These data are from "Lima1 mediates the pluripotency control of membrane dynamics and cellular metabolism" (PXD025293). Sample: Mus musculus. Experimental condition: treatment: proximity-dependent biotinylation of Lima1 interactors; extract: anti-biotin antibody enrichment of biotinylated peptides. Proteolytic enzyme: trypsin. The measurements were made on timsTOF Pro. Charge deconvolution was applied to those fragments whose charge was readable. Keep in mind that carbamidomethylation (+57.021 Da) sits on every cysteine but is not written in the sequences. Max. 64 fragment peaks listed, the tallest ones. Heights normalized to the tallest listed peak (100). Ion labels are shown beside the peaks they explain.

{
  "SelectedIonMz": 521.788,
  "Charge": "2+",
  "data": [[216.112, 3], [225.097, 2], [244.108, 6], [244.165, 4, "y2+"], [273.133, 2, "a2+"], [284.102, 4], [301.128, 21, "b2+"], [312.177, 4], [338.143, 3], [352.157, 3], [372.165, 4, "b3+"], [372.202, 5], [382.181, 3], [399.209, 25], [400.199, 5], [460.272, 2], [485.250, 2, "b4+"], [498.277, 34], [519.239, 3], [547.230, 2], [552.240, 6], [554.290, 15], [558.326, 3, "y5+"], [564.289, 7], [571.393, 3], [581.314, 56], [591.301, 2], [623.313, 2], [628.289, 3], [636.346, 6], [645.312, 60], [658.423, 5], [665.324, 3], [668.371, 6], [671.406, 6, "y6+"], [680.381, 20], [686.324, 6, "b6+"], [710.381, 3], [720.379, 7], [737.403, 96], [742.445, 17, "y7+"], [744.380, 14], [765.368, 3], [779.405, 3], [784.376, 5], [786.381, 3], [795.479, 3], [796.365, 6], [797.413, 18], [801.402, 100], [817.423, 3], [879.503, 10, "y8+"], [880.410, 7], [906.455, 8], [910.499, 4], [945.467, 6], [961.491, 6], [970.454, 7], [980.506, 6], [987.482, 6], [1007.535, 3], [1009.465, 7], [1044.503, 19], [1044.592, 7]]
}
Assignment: YHALSNLPK - strong
Modified residues: none
Formula: C48H75N13O13
Monoisotopic mass: 1041.5607 Da
Cleavages seen: 6 of 8
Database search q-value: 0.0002
Organism: Mus musculus
Observed mass: 1041.561 Da
Order taken from the database: S5-N6, P8-K9